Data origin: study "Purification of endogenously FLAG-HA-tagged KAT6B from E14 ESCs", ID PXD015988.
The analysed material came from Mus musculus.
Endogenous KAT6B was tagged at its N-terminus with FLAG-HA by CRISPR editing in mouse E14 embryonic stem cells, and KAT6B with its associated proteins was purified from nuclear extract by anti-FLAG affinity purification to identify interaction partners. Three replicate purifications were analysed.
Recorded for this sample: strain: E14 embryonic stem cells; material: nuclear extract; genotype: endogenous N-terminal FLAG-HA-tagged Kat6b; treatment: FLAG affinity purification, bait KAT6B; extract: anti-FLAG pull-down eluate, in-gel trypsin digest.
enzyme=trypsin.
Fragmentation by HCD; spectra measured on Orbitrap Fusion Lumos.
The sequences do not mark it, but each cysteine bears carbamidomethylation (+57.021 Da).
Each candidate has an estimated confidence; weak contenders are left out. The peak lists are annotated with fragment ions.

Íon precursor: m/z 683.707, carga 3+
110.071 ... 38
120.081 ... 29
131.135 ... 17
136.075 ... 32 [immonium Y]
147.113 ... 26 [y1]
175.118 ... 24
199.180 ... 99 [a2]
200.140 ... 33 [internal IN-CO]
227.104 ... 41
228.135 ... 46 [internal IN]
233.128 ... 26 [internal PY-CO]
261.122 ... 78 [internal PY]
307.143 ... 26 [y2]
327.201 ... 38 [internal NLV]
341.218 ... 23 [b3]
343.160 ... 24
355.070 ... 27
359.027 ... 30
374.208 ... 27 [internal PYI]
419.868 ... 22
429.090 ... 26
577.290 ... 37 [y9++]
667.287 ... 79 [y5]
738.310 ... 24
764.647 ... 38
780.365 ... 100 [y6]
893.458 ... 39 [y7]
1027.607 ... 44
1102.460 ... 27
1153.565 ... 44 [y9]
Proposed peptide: LINLVELTPYILCSICK
P(correct): 0.90
Mods: only the fixed ones
Formula: C93H157N21O26S2
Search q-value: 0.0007
Observed mass: 2048.099 Da
Residues the ladder does not order: L1-N3, L4-T8, P9-Y10, C13-I15